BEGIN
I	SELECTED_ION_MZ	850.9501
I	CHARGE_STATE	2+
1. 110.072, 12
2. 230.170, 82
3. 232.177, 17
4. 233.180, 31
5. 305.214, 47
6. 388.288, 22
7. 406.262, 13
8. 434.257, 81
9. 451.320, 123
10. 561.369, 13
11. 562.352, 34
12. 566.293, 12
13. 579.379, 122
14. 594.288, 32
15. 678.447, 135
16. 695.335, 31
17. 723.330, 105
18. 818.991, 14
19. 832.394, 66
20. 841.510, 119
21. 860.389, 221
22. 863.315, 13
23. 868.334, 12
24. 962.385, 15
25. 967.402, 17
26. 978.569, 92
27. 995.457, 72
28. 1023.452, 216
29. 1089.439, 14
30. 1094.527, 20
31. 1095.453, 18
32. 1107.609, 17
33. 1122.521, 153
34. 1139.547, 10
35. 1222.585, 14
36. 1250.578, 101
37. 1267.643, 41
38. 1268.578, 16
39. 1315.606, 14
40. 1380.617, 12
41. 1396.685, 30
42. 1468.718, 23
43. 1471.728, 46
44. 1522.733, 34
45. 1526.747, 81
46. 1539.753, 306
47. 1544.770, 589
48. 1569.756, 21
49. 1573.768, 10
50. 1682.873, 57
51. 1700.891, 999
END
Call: [TMTpro]-EC[Carbamidomethyl]EHYVQK[TMTpro], 0.99
PTMs: a TMTpro tag on the N-terminus, carbamidomethylation on C2 and a TMTpro tag on K8 | Elemental formula: C62[13C]14H119N15[15N]4O22S | From protein: cAMP-dependent protein kinase type I-alpha regulatory subunit (PRKAR1A, A0A9F2KTU5) | Organism: Python bivittatus | Neutral mass: 1699.886 Da
Peak labels: 110.072 is imm H | 305.214 is whole tag | 406.262 is a1 | 434.257 is b1 | 451.320 is y1 | 561.369 is y2-H2O | 562.352 is y2-NH3 | 566.293 is a2 | 579.379 is y2 | 594.288 is b2 | 678.447 is y3 | 695.335 is a3 | 723.330 is b3 | 832.394 is a4 | 841.510 is y4 | 860.389 is b4 | 978.569 is y5 | 995.457 is a5 | 1023.452 is b5 | 1094.527 is a6 | 1107.609 is y6 | 1122.521 is b6 | 1222.585 is a7 | 1250.578 is b7 | 1267.643 is y7 | 1700.891 is prec

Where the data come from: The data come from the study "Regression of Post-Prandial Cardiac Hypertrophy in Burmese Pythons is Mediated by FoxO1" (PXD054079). The sample analysed here came from Python bivittatus. The sample was digested using trypsin. Run on Q Exactive HF-X. These are deconvoluted peaks, so an ion of higher charge, the precursor included, can appear at its 1+ m/z.